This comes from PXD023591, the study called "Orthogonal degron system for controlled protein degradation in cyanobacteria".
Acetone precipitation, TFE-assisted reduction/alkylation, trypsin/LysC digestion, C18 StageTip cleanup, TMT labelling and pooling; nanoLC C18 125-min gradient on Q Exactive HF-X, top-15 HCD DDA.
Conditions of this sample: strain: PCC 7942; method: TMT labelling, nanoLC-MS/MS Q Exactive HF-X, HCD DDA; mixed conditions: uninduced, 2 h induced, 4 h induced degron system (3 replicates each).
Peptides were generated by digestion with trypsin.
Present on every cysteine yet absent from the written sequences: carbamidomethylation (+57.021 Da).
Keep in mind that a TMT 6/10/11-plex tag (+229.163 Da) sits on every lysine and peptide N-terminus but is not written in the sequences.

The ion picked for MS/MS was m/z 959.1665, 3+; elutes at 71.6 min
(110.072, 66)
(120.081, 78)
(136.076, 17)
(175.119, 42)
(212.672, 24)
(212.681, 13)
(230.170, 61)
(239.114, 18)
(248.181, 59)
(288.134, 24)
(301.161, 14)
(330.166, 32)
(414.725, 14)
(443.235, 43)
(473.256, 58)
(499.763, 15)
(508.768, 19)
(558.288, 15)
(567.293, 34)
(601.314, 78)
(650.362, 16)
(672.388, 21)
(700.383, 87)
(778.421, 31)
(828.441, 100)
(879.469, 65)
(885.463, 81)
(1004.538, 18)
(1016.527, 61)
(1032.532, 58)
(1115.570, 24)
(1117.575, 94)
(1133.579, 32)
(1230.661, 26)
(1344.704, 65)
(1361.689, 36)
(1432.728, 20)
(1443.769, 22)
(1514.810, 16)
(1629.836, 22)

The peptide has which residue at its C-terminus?
Arginine [R].

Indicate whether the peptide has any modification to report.
No.

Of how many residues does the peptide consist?
Its length is 23 residues.

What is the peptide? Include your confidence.
QDQVQGFTLDAVNITHTQFQTVR
Confidence: confident, 99%

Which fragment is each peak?
b5+ 828.441
y9+ 1117.575
b4+ 700.383
b6+ 885.463
b3+ 601.314
immonium F 120.081
immonium H 110.072
y7+ 879.469
y11+ 1344.704
tag ion 230.170
y8+ 1016.527
b2+ 473.256
b7+ 1032.532
y1+ 175.119
b10+ 1361.689
b8+ 1133.579
internal-TLD 330.166
y6+ 778.421
y10+ 1230.661
b8-H2O+ 1115.570
y14+ 1629.836
y12+ 1443.769
a4+ 672.388
b11+ 1432.728
y8++ 508.768
internal-TH 239.114
a7+ 1004.538
y5+ 650.362
y13+ 1514.810
y8-H2O++ 499.763

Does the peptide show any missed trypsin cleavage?
There are none.

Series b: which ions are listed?
b2, b3, b4, b5, b6, b7, b8, b10 and b11.